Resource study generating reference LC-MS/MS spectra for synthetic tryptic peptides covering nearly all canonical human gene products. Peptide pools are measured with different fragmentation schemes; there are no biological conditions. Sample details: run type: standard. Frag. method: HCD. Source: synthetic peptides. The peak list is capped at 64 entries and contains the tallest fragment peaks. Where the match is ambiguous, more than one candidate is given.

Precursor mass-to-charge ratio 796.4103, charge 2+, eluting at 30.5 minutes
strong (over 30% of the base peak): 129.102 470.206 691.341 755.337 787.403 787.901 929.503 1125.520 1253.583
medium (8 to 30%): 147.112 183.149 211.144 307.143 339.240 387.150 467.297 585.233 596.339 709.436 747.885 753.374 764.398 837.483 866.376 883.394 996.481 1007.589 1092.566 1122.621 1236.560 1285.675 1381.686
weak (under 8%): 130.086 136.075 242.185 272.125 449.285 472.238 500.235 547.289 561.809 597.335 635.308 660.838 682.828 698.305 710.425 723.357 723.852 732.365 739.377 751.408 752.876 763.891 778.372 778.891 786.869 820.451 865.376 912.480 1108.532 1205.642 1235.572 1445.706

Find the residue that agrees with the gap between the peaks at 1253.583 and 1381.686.
The match is lysine (K): gap 128.103, residue mass 128.095.

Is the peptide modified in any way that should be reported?
Yep: carbamidomethylation on C12.

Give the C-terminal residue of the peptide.
K (lysine).

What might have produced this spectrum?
{"PLKQELQGLDYC[+57.0215]K": "99%"}

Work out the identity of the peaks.
y11^2 at 691.341, prec-NH3^2 at 787.901, y6 at 755.337, y10 at 1253.583, y1-H2O at 129.102, y9 at 1125.520, y3 at 470.206, prec-H2O^2 at 787.403, y8 at 996.481, y2 at 307.143, y12^2 at 747.885, y10-NH3 at 1236.560, a2 at 183.149, b7 at 837.483, b3 at 339.240, y4 at 585.233, b10 at 1122.621, b2 at 211.144, y7 at 883.394, y11 at 1381.686, b4 at 467.297, b5 at 596.339, y7-NH3 at 866.376, b9 at 1007.589, b11 at 1285.675, y1 at 147.112, internal-LK at 242.185, y11-NH3^2 at 682.828, y10-H2O at 1235.572, b12 at 1445.706, y7-H2O at 865.376, b4-H2O at 449.285, y12-NH3^2 at 739.377, y1-NH3 at 130.086, b12^2 isotope at 723.852, b12^2 at 723.357, imm(Y) at 136.075, b7-NH3 at 820.451, b10^2 at 561.809

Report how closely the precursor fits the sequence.
The expected m/z is 796.4111, making the error -1.0 ppm.

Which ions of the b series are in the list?
b2, b3, b4, b5, b7, b9, b10, b11 and b12.

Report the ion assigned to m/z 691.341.
The annotation at m/z 691.341 is y11^2, which stands for the last 11 residues (KQELQGLDYCK), charge 2+.

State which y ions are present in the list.
y1, y2, y3, y4, y6, y7, y8, y9, y10, y11 and y12.